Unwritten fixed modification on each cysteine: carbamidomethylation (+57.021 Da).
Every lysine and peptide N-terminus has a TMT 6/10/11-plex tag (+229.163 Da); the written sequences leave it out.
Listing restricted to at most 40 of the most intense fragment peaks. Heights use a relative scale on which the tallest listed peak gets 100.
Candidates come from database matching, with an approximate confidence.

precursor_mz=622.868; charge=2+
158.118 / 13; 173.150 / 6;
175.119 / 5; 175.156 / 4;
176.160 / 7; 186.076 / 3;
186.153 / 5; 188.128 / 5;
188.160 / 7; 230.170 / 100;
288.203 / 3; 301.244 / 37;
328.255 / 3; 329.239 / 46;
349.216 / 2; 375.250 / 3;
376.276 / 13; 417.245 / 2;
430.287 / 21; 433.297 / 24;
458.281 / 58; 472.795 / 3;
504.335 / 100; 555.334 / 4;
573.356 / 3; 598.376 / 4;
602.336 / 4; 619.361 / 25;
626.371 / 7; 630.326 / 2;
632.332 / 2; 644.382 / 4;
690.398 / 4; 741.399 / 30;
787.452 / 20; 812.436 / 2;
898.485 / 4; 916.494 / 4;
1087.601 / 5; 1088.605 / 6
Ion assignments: 376.276 (y1 +K); 433.297 (y2 +G); 504.335 (y3 +A); 619.361 (y4 +N(deam)); 690.398 (y5 +A); 787.452 (y6 +P); 916.494 (y7 +E); 329.239 (b1 +V); 458.281 (b2 +E); 555.334 (b3 +P); 626.371 (b4 +A); 741.399 (b5 +N(deam)); 812.436 (b6 +A); 602.336 (y4-17); 898.485 (y7-18); 301.244 (a1); 430.287 (a2); 598.376 (a4); 230.170 (whole tag)
Shortlist:
#1 VEPAN(deam)AGK (99%)
Modified residues: deamidation on N5 | Backbone bonds with an ion: 7 of 7 | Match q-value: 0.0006 | Source protein: Titin (Ttn, A2ASS6) | Organism: Mus musculus | Order not shown by the fragments: none

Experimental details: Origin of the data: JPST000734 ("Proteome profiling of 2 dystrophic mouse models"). Biological source: Mus musculus. Sample conditions: strain: C57BL/6 background; material: tibialis anterior muscle; health: mixed: healthy and Duchenne muscular dystrophy models; time: 16 weeks of age; multiplexed genotypes: wild type, mdx, mdx52 (3 mice each); fraction: IEF fraction 26. The protease used was trypsin. Peptides were fragmented with HCD and the spectra were recorded on Q Exactive.